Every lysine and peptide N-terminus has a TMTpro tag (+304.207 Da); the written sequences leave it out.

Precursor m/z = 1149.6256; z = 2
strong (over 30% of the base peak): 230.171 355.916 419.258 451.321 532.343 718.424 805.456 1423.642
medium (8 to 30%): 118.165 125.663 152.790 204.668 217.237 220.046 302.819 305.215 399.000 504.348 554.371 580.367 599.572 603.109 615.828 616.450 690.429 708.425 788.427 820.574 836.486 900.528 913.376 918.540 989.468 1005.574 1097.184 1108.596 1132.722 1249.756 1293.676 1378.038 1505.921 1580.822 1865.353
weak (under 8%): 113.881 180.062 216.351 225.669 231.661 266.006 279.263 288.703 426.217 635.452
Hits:
1. NLWSLSGQGTNQQEK: 0.99
Elemental formula: C87[13C]14H162N24[15N]4O32
Matched intensity: 56%
Bonds covered: 11 of 14
Source protein: Protein mono-ADP-ribosyltransferase PARP9 (Parp9, Q8CAS9)
Location: 626-640
Marked peaks: 451.321 is y1 | 580.367 is y2 | 708.425 is y3 | 836.486 is y4 | 1108.596 is y7 | 1293.676 is y9 | 1580.822 is y12 | 419.258 is b1 | 532.343 is b2 | 718.424 is b3 | 805.456 is b4 | 918.540 is b5 | 1005.574 is b6 | 788.427 is b4-NH3 | 900.528 is b5-H2O | 504.348 is a2 | 690.429 is a3 | 305.215 is tag ion

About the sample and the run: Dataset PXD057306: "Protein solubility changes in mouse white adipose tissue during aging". Sample source (organism): Mus musculus. Sample conditions: run type: fraction series; material: white adipose tissue; fraction: basic pH reverse phase fraction 40. The proteins were cleaved with trypsin. Recorded with HCD fragmentation (instrument: Q Exactive HF).